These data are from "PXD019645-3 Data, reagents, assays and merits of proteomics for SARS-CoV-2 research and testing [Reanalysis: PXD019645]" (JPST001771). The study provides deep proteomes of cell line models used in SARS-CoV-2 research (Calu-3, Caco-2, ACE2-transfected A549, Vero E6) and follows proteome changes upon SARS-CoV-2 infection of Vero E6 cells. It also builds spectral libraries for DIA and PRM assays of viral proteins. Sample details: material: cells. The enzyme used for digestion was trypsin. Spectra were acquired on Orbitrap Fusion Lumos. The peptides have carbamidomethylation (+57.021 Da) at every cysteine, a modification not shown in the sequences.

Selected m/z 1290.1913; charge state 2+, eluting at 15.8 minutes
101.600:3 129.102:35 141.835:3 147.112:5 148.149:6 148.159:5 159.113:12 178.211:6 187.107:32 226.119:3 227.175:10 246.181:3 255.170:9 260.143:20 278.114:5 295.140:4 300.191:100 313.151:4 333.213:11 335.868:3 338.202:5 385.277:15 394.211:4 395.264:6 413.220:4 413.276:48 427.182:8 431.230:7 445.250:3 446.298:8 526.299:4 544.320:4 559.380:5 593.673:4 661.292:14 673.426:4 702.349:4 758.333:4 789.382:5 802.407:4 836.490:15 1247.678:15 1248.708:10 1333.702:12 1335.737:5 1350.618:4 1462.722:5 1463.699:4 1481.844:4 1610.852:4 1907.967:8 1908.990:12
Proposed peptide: SVLLMKPEAEFSPQSVYNLLSVK - firm
Mods: none; Formula: C118H191N27O35S; Monoisotopic mass: 2578.3717 Da; Matched intensity: 67%; Bonds covered: 13 of 22
Fragment ions:
  129.102 y1-18
  147.112 y1
  159.113 a2
  187.107 b2
  226.119 internal PQ
  227.175 internal LL
  246.181 y2
  260.143 internal MK
  278.114 internal YN
  295.140 internal SPQ-18
  300.191 b3
  313.151 internal SPQ
  333.213 y3
  395.264 b4-18
  413.276 b4
  427.182 internal PEAE
  446.298 y4
  526.299 b5-18
  544.320 b5
  559.380 y5
  673.426 y6
  836.490 y7
  1610.852 y14
  1907.967 y17